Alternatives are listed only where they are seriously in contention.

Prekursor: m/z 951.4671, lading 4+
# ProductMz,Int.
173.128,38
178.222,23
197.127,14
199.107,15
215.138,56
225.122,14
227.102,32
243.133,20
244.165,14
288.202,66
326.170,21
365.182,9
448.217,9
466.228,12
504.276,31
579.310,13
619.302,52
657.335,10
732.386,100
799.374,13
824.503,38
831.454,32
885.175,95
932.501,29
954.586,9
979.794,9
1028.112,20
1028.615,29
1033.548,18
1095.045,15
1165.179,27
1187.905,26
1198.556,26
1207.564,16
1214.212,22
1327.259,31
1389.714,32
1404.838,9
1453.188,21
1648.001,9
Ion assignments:
| m/z | ion |
|---|---|
| 288.202 | y2+ |
| 504.276 | y4+ |
| 619.302 | y5+ |
| 732.386 | y6+ |
| 831.454 | y7+ |
| 932.501 | y8+ |
| 1033.548 | y9+ |
| 1389.714 | y13+ |
| 243.133 | b2+ |
| 1207.564 | b23++ |
| 225.122 | b2-H2O+ |
| 799.374 | b15-H2O++ |
| 1198.556 | b23-H2O++ |
| 215.138 | a2+ |
| 197.127 | int(PV) |
| 199.107 | int(PT) |
Best match: ELGTTIFHPVGTC(+57.02)AMGAFDTHGLPTSATTVLDTDLR
Probability: 0.90
Chemical formula: C165H260N44O55S2 | Precursor error: +1.3 ppm | Protein: Glucose-methanol-choline oxidoreductase:FAD dependentoxidoreductase:GMC oxidoreductase (MSMEI_3295, I7FM11) | Taxon: Mycolicibacterium smegmatis

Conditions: The sample is from Mycolicibacterium smegmatis. Sample conditions: material: cells; genotype: ApeB-FLAG; treatment: anhydrotetracycline induction; dose: 10 ng/mL anhydrotetracycline; time: stationary phase (24 h); medium: Middlebrook 7H9 with 0.2% glycerol and 0.05% Tween 80; extract: anti-FLAG immunoprecipitation eluate. Protein digestion was performed with trypsin. These are HCD spectra acquired on Orbitrap Fusion Lumos.